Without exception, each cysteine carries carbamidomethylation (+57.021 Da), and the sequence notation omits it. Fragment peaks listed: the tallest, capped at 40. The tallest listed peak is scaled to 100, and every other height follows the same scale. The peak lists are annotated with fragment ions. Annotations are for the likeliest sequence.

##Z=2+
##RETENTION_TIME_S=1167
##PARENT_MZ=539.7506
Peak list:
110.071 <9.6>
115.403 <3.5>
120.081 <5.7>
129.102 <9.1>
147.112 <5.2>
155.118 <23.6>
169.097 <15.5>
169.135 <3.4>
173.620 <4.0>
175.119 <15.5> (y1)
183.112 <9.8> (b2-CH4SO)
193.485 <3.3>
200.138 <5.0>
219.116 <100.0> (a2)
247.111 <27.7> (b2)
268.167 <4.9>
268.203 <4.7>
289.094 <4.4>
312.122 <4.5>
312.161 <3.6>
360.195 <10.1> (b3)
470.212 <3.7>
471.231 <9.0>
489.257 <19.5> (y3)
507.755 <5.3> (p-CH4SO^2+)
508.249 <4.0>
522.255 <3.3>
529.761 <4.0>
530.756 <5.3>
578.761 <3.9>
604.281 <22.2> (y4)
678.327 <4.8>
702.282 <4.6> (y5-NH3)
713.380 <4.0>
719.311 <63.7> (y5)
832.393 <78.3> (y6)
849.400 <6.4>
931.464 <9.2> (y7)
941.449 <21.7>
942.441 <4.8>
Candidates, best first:
- M[Oxidation]VLN[Deamidated]DWQR [99%]
Chemical formula: C46H71N13O15S; Monoisotopic mass: 1077.4913 Da; Intensity explained: 66%; Cleavages seen: 6 of 7; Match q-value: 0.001; Source protein: Nucleolar GTP-binding protein 2 (GNL2, Q13823); Species: Homo sapiens; Residues whose order the peaks leave open: W6-Q7

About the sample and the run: Sample source (organism): Homo sapiens. The digest was prepared with trypsin. Spectra from Q Exactive Plus, fragmentation method HCD.